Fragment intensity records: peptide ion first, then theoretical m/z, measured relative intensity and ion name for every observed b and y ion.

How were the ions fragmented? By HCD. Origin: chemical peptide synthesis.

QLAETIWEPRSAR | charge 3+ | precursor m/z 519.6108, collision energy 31
658.341 [100] (y11++)
558.301 [70] (y9++)
293.675 [39] (y5++)
622.823 [37] (y10++)
451.236 [32] (y7++)
507.778 [28] (y8++)
714.883 [10] (y12++)
715.385 [9] (y6)
175.119 [6] (y1)
358.196 [6] (y6++)
242.150 [6] (b2)
586.342 [4] (y5)
313.187 [2] (b3)
333.188 [1] (y3)
656.361 [1] (b6)
901.464 [1] (y7)
691.857 [1] (b12++)
842.441 [1] (b7)
442.230 [1] (b4)
489.289 [1] (y4)
246.156 [1] (y2)

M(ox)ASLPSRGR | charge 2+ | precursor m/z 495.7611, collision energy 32
219.080 [100] (b2)
572.326 [75] (y5)
175.119 [71] (y1)
380.195 [55] (b7++)
759.382 [48] (b7)
306.112 [30] (b3)
422.243 [24] (y8++)
286.667 [23] (y5++)
772.442 [19] (y7)
843.480 [17] (y8)
343.209 [17] (y6++)
386.725 [17] (y7++)
685.410 [16] (y6)

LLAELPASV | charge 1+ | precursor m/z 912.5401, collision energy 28
373.208 [100] (y4)
427.255 [60] (b4)
540.339 [18] (b5)
486.292 [16] (y5)
227.175 [9] (b2)
298.213 [8] (b3)
205.118 [5] (y2)
708.429 [4] (b7)
795.461 [3] (b8)
637.392 [3] (b6)
276.155 [2] (y3)
686.372 [1] (y7)
615.335 [1] (y6)
799.456 [1] (y8)
118.086 [1] (y1)